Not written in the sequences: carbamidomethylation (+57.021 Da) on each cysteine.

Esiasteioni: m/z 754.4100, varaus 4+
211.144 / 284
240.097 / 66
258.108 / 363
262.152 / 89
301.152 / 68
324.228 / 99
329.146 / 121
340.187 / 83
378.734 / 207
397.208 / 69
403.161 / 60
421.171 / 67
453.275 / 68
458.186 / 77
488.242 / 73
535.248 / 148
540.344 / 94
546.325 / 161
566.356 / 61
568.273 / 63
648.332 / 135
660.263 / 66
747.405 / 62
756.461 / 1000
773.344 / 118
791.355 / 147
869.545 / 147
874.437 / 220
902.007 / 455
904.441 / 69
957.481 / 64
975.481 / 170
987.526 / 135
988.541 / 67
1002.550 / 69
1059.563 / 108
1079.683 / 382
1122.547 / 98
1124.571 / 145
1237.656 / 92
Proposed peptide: EQYEQILAFVQGTVAEGAPIIPISAQLK via the M+1 peak [likely, 80%] / EQYEQILAFVQ(+0.98)GTVAEGAPIIPISAQLK [unlikely, 10%]
Deamidation and a 13C precursor both add about 1 Da.
Labelled peaks, assuming the first: {"y7": 756.461, "y10": 1079.683, "b2": 258.108, "internal PI": 211.144, "y7(2+)": 378.734, "b8": 975.481, "y5": 546.325, "y8": 869.545, "b6": 791.355, "internal AEGA": 329.146, "b6-H2O": 773.344, "internal PII": 324.228, "b9": 1122.547, "y10(2+)": 540.344, "b7": 904.441, "b3": 421.171, "b2-H2O": 240.097, "b5-H2O": 660.263, "b3-H2O": 403.161}

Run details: This one is from Homo sapiens. Sample details: material: cultured cells; medium: RPMI 1640 with 10% fetal calf serum. Enzyme: trypsin. The experiment used HCD for fragmentation.